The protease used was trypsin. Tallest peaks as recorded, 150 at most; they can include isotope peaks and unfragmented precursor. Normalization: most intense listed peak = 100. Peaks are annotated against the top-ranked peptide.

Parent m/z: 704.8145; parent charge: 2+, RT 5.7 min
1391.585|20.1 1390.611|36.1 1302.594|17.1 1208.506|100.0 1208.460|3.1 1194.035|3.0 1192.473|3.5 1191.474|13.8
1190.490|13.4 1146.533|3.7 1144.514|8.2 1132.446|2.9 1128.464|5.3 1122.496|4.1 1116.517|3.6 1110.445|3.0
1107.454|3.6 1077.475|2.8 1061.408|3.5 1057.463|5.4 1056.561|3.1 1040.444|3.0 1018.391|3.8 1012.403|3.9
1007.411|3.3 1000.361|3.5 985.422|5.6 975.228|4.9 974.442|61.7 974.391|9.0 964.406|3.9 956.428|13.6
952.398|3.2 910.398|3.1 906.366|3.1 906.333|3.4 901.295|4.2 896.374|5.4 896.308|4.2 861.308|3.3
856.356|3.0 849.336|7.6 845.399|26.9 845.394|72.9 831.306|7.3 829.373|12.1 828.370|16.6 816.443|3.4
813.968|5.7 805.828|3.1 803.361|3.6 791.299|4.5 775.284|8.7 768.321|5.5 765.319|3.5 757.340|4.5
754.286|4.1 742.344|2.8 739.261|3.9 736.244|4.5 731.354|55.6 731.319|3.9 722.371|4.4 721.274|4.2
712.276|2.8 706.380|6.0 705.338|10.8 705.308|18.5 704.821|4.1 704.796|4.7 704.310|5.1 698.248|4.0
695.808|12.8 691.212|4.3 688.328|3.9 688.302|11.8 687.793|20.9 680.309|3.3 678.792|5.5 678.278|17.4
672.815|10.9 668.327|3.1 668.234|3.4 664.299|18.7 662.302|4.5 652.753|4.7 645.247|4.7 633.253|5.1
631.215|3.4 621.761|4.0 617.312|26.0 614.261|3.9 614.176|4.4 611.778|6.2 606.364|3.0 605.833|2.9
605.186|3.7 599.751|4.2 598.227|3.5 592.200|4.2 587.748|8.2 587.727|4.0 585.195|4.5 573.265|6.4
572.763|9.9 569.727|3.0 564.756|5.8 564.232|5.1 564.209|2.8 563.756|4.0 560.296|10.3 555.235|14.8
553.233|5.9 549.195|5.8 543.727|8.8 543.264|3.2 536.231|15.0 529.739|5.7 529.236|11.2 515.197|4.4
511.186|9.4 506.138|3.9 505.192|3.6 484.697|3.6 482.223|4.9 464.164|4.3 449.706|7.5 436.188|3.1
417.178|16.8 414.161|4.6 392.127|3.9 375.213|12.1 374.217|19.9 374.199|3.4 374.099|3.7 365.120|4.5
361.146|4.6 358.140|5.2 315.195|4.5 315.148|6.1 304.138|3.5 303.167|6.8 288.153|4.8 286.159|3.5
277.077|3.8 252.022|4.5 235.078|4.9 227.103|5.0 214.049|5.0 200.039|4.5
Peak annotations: b3 (288.153), y3 (374.217), b4-H2O (417.178), y4-NH3 (543.264), y4 (560.296), b5 (564.232), y5 (617.312), prec-CH4SO 2+ (672.815), b6 (678.278), prec-H2O 2+ (695.808), y6 (731.354), b7-NH3 (775.284), y7-NH3 (828.370), y7-NH3 13C (829.373), y7 (845.399), b8 (849.336), y8-H2O (956.428), y8 (974.442), b9-NH3 (1018.391), y10-CH4SO (1144.514), y10-H2O (1190.490), y10-NH3 (1191.474), y10-NH3 13C (1192.473), y10 (1208.506)
Ranking:
  SLSM[Oxidation]ENNGWAQR | very strong
Chemical formula: C57H89N19O21S
Matched intensity: 38%
Backbone bonds with an ion: 8 of 11
Residues whose order the peaks leave open: S1-L2, A10-R12